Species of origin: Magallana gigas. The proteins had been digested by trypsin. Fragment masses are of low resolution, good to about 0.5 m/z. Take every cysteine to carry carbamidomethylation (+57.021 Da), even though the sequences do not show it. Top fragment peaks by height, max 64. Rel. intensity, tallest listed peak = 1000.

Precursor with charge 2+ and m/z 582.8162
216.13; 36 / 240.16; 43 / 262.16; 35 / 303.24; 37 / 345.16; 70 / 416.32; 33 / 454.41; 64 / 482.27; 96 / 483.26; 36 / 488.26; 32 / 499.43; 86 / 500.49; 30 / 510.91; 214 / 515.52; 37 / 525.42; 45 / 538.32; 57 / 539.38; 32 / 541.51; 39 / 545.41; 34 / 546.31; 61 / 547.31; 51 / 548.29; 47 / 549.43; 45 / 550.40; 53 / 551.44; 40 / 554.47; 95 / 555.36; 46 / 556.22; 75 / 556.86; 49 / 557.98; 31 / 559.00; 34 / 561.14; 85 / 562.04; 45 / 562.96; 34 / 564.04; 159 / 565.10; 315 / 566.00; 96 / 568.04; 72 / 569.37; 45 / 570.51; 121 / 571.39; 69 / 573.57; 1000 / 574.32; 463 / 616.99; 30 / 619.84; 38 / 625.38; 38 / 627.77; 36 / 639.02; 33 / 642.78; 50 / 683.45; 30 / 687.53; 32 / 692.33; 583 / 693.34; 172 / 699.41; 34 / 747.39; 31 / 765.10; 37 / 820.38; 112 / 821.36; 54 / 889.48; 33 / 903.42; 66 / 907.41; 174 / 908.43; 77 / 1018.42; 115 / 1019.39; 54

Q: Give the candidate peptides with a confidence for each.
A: GSLSKPLGYDK (almost certain)

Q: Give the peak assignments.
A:
precursor-H2O^2 573.57
y6 692.33
y9^2 510.91
y8 907.41
y6 iso1 693.34
b10 1018.42
y7 820.38
y4 482.27
y10^2 554.47
y8 iso1 908.43
b4 345.16
b9 903.42
b10 iso1 1019.39
y7 iso1 821.36
b3-H2O 240.16
y4 iso1 483.26
y2 262.16
y8-H2O 889.48
b7 683.45

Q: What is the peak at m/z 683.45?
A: The peak at m/z 683.45 belongs to b7, i.e. the first 7 residues (GSLSKPL), charge 1+.

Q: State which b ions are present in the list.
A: b4, b7, b9 and b10.

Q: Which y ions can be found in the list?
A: y2, y4, y6, y7, y8, y9 and y10.

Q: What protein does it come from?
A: 28S ribosomal protein S22, mitochondrial (A0A8W8MUT8), residues 301 to 311 (other genes whose proteins hold it: 2).